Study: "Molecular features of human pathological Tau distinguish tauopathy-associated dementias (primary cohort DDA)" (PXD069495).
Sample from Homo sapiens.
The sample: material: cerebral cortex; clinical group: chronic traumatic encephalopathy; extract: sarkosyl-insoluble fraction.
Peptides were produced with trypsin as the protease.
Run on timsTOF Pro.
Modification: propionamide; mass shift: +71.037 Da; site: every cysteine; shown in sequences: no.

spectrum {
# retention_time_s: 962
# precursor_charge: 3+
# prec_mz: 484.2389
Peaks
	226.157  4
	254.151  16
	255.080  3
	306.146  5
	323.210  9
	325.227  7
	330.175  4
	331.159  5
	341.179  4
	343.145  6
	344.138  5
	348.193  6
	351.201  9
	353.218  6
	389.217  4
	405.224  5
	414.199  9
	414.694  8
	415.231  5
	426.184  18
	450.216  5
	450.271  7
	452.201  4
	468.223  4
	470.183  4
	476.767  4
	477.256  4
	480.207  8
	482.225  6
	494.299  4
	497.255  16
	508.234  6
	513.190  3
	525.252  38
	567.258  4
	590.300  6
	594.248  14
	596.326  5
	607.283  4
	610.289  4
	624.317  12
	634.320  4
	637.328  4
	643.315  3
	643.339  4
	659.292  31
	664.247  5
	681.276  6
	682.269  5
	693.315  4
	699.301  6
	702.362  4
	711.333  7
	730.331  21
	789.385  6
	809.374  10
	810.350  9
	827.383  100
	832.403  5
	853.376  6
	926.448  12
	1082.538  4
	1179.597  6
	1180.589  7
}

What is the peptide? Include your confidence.
* CPPGVVPACHNSK (confidence 99%)

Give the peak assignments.
348.193 (y3), 659.292 (y5), 730.331 (y6), 827.383 (y7), 414.199 (y7++), 926.448 (y8), 1082.538 (y10), 1179.597 (y11), 590.300 (y11++), 426.184 (b4), 525.252 (b5), 624.317 (b6), 330.175 (y3-H2O), 331.159 (y3-NH3), 468.223 (y4-NH3), 809.374 (y7-H2O), 810.350 (y7-NH3), 497.255 (a5), 596.326 (a6), 254.151 (PGV internal), 343.145 (PAC internal), 351.201 (PPGV internal), 353.218 (PGVV internal), 450.271 (PPGVV internal), 513.190 (CHNS internal), 594.248 (PACHN internal), 681.276 (PACHNS internal)

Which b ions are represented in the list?
b4, b5 and b6.